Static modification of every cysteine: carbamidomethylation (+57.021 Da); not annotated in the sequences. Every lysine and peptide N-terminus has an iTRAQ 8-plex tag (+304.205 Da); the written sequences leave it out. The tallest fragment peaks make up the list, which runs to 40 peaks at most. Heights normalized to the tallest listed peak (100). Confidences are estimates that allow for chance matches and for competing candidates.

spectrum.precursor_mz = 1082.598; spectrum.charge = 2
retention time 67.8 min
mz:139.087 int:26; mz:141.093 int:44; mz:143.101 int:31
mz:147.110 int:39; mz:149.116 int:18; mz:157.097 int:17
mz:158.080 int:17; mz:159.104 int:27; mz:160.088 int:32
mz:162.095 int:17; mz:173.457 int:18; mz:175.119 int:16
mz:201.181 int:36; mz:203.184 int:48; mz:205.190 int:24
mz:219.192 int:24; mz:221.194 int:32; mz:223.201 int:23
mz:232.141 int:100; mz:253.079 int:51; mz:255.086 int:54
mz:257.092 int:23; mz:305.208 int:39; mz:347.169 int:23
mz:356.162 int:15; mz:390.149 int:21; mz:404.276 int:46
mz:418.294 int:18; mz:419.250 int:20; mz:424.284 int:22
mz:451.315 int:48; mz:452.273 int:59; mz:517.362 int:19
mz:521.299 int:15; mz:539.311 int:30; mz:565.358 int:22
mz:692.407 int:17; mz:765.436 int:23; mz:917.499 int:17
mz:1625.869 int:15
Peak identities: 175.119 (y1), 232.141 (y2), 347.169 (y3), 424.284 (a1), 452.273 (b1), 521.299 (b2-H2O), 539.311 (b2), 1625.869 (y15)
Best candidate: FSPLTSNLINLLAEN(deam)GR
Certainty: 75%
Observed mass: 2163.181 Da

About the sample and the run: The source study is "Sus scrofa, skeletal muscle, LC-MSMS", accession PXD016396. In terms of species, the sample is from Sus scrofa domesticus. Weaned piglets were fed a control diet (1.31% lysine), a lysine-deficient diet (0.83%), or a lysine-deficient diet followed by rescue with the control level, to test whether satellite cells and the mTORC1 pathway mediate lysine-driven muscle growth. Longissimus dorsi muscle from day 28 was analysed by 8-plex iTRAQ proteomics, with the three diet groups multiplexed in each run. The sample: run type: fraction series; strain: Duroc x Landrace x Large White crossbred; material: longissimus dorsi skeletal muscle; multiplexed diets: control (1.31% lysine), lysine deficiency (0.83% lysine), lysine rescue, pooled reference; fraction: 12. Digest: trypsin. The peptide ions were fragmented by HCD; the mass spectrometer was Orbitrap Fusion.